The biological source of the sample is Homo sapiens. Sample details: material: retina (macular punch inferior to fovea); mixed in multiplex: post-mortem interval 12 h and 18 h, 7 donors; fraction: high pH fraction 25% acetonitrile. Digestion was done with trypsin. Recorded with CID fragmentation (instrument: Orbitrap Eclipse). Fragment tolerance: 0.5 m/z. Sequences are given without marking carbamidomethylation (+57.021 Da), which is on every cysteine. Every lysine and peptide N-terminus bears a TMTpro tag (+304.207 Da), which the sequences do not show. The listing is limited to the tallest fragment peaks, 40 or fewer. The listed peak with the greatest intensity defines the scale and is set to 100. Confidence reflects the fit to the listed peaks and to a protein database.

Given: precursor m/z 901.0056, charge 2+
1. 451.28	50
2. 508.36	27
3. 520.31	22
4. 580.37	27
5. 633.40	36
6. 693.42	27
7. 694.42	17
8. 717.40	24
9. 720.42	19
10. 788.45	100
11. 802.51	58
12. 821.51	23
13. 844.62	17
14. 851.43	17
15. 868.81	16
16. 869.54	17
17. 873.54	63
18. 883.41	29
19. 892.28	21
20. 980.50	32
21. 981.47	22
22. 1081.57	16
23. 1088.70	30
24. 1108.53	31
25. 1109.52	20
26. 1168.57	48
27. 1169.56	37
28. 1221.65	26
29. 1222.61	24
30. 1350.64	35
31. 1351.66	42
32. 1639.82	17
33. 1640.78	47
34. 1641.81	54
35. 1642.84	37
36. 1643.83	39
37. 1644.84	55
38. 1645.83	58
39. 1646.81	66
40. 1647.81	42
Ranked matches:
- SQISMEQLEK: firm, 99%
Calculated mass: 1799.9948 Da
Matched intensity: 38%
Bond coverage: 8 of 9
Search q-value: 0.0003
Neutral mass: 1799.997 Da
Order not shown by the fragments: S1-Q2
Explained peaks: 451.28 (y1), 580.37 (y2), 693.42 (y3), 821.51 (y4), 1081.57 (y6), 1168.57 (y7), 520.31 (b2), 633.40 (b3), 720.42 (b4), 851.43 (b5), 980.50 (b6), 1108.53 (b7), 1221.65 (b8), 1350.64 (b9), 892.28 (p-H2O++), 981.47 (b6 M+1), 1109.52 (b7 M+1), 1169.56 (y7 M+1), 1222.61 (b8 M+1)